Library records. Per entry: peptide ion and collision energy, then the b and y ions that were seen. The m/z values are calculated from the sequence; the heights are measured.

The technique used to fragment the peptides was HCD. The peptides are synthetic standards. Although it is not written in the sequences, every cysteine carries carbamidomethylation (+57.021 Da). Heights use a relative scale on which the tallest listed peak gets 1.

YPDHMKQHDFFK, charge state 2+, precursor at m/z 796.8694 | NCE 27
147.113 ... 0.153 = y1+ | 261.123 ... 0.064 = b2+ | 294.181 ... 0.282 = y2+ | 376.150 ... 0.249 = b3+ | 441.250 ... 0.510 = y3+ | 513.209 ... 0.137 = b4+ | 556.277 ... 0.100 = y4+ | 576.748 ... 0.076 = b9++ |
609.298 ... 0.954 = y9++ | 644.250 ... 0.229 = b5+ | 650.282 ... 0.520 = b10++ | 666.811 ... 0.584 = y10++ | 693.336 ... 0.190 = y5+ | 715.338 ... 0.910 = y11++ | 723.817 ... 1.000 = b11++ | 772.345 ... 0.135 = b6+ |
821.394 ... 0.203 = y6+ | 949.489 ... 0.377 = y7+ | 1037.462 ... 0.170 = b8+ | 1080.530 ... 0.343 = y8+ | 1152.489 ... 0.440 = b9+ | 1217.588 ... 0.213 = y9+ | 1299.557 ... 0.185 = b10+ | 1332.615 ... 0.254 = y10+ |
1446.626 ... 0.079 = b11+

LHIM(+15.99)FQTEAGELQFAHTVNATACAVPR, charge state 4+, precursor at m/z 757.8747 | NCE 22
251.150 ... 0.026 = b2+ | 272.172 ... 0.154 = y2+ | 301.658 ... 0.104 = y5++ | 337.176 ... 0.103 = y6++ | 371.240 ... 0.096 = y3+ | 387.700 ... 0.132 = y7++ | 393.702 ... 0.021 = b6++ | 423.219 ... 0.027 = y8++ |
442.277 ... 0.183 = y4+ | 444.226 ... 0.084 = b7++ | 480.240 ... 0.027 = y9++ | 508.747 ... 0.090 = b8++ | 511.270 ... 0.025 = b4+ | 544.266 ... 0.112 = b9++ | 572.776 ... 0.083 = b10++ | 602.308 ... 0.455 = y5+ |
637.298 ... 0.189 = b11++ | 648.828 ... 0.020 = y12++ | 658.338 ... 0.050 = b5+ | 673.345 ... 0.358 = y6+ | 684.346 ... 0.054 = y13++ | 690.675 ... 0.032 = b18+++ | 693.840 ... 0.103 = b12++ | 728.690 ... 0.099 = b19+++ |
752.369 ... 0.397 = b20+++ | 757.869 ... 1.000 = b13++ | 757.880 ... 1.000 = y14++ | 774.393 ... 0.201 = y7+ | 786.051 ... 0.123 = b21+++ | 786.397 ... 0.221 = b6+ | 821.910 ... 0.293 = y15++ | 831.403 ... 0.024 = b14++ |
845.430 ... 0.070 = y8+ | 866.922 ... 0.020 = b15++ | 878.452 ... 0.190 = y16++ | 887.444 ... 0.061 = b7+ | 942.973 ... 0.064 = y17++ | 959.473 ... 0.179 = y9+ | 971.484 ... 0.401 = y18++ | 985.975 ... 0.089 = b17++ |
1007.002 ... 0.240 = y19++ | 1016.487 ... 0.105 = b8+ | 1035.509 ... 0.254 = b18++ | 1071.523 ... 0.056 = y20++ | 1087.524 ... 0.071 = b9+ | 1092.531 ... 0.163 = b19++ | 1122.047 ... 0.069 = y21++ | 1128.049 ... 0.258 = b20++ |
1144.546 ... 0.032 = b10+ | 1178.573 ... 0.020 = b21++ | 1214.092 ... 0.080 = b22++ | 1273.588 ... 0.097 = b11+ | 1386.672 ... 0.026 = b12+

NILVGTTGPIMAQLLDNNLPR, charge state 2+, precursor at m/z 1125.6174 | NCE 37
175.119 ... 0.342 = y1+ | 228.134 ... 1.000 = b2+ | 272.172 ... 0.250 = y2+ | 341.218 ... 0.730 = b3+ | 385.256 ... 0.134 = y3+ | 613.342 ... 0.615 = y5+ | 728.369 ... 0.109 = y6+ | 841.453 ... 0.131 = y7+ |
954.537 ... 0.130 = y8+ | 1153.632 ... 0.188 = y10+ | 1494.810 ... 0.218 = y13+ | 1551.831 ... 0.383 = y14+ | 1652.879 ... 0.188 = y15+ | 1810.948 ... 0.245 = y17+

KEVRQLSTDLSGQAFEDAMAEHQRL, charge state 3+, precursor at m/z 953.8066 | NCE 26
258.145 ... 0.064 = b2+ | 288.203 ... 0.243 = y2+ | 377.204 ... 0.101 = y6++ | 416.262 ... 0.488 = y3+ | 442.724 ... 0.099 = y7++ | 478.243 ... 0.445 = y8++ | 513.314 ... 0.066 = b4+ | 529.285 ... 0.424 = b9++ |
535.756 ... 0.167 = y9++ | 553.320 ... 0.648 = y4+ | 585.828 ... 0.319 = b10++ | 600.277 ... 0.119 = y10++ | 629.344 ... 0.265 = b11++ | 657.854 ... 0.107 = b12++ | 673.812 ... 0.394 = y11++ | 682.363 ... 0.568 = y5+ |
709.330 ... 0.173 = y12++ | 721.884 ... 0.782 = b13++ | 753.400 ... 0.803 = y6+ | 757.402 ... 1.000 = b14++ | 773.359 ... 0.078 = y13++ | 801.870 ... 0.186 = y14++ | 830.936 ... 0.456 = b15++ | 845.386 ... 0.219 = y15++ |
884.441 ... 0.543 = y7+ | 895.458 ... 0.324 = b16++ | 901.928 ... 0.284 = y16++ | 952.971 ... 0.476 = b17++ | 988.490 ... 0.282 = b18++ | 1054.010 ... 0.213 = b19++ | 1057.564 ... 0.379 = b9+ | 1070.505 ... 0.664 = y9+ |
1089.528 ... 0.135 = b20++ | 1154.050 ... 0.156 = b21++ | 1170.648 ... 0.197 = b10+ | 1199.547 ... 0.441 = y10+ | 1257.680 ... 0.075 = b11+ | 1301.638 ... 0.115 = y23++ | 1346.616 ... 0.349 = y11+ | 1417.653 ... 0.173 = y12+

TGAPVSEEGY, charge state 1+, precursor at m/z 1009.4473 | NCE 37
159.076 ... 0.902 = b2+ | 182.081 ... 0.848 = y1+ | 230.114 ... 1.000 = b3+ | 239.103 ... 0.494 = y2+ | 327.166 ... 0.896 = b4+ | 368.145 ... 0.200 = y3+ | 426.235 ... 0.230 = b5+ | 497.188 ... 0.033 = y4+ |
513.267 ... 0.046 = b6+ | 584.220 ... 0.075 = y5+ | 642.309 ... 0.048 = b7+ | 780.341 ... 0.161 = y7+